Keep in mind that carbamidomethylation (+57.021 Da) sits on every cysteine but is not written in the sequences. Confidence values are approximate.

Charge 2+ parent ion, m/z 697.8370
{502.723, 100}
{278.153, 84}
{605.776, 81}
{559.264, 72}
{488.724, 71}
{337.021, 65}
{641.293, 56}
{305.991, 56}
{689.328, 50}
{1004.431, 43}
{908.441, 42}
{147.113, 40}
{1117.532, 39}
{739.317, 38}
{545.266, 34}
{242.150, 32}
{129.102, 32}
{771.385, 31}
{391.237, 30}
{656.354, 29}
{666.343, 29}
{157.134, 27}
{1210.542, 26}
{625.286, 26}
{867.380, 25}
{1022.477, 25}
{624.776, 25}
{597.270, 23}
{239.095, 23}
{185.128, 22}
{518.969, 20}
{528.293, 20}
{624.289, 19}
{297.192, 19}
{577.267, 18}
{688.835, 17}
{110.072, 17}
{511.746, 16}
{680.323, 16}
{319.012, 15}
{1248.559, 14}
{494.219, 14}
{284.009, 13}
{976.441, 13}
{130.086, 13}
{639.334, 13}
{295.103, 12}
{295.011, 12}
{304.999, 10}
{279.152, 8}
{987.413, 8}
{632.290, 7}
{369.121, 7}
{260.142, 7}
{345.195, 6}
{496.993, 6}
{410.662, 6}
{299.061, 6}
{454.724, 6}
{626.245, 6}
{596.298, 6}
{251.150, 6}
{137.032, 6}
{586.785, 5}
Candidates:
1. LAGMNHDQHLMK - 0.99
Modifications: none; Chemical formula: C58H95N19O17S2; Precursor error: -0.0 ppm; Intensity explained: 70%; Protein match: M-phase inducer phosphatase 3 (CDC25C, P30307); Position in protein: 109-120; Protein's organism: Homo sapiens; Order not fixed by the main ion series: none
Peak labels:
110.072  imm. H
129.102  y(1)-H2O
130.086  y(1)-NH3
147.113  y(1)
157.134  a(2)
185.128  b(2)
242.150  b(3)
251.150  int. HL
260.142  y(2)-H2O
278.153  y(2)
391.237  y(3)
454.724  y(7) 2+
502.723  b(9) 2+
511.746  y(8) 2+
528.293  y(4)
559.264  b(10) 2+
577.267  y(9) 2+
596.298  a(6)
597.270  y(10)-NH3 2+
605.776  y(10) 2+
624.289  b(6)
624.776  b(11) 2+
632.290  y(11)-H2O 2+
639.334  y(5)-NH3
641.293  y(11) 2+
656.354  y(5)
688.835  precursor-H2O 2+
689.328  precursor-NH3 2+
739.317  b(7)
771.385  y(6)
867.380  b(8)
908.441  y(7)
976.441  a(9)
987.413  b(9)-NH3
1004.431  b(9)
1022.477  y(8)
1117.532  b(10)
1210.542  y(10)
1248.559  b(11)

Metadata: The sample was prepared from Homo sapiens. Fragmented using HCD.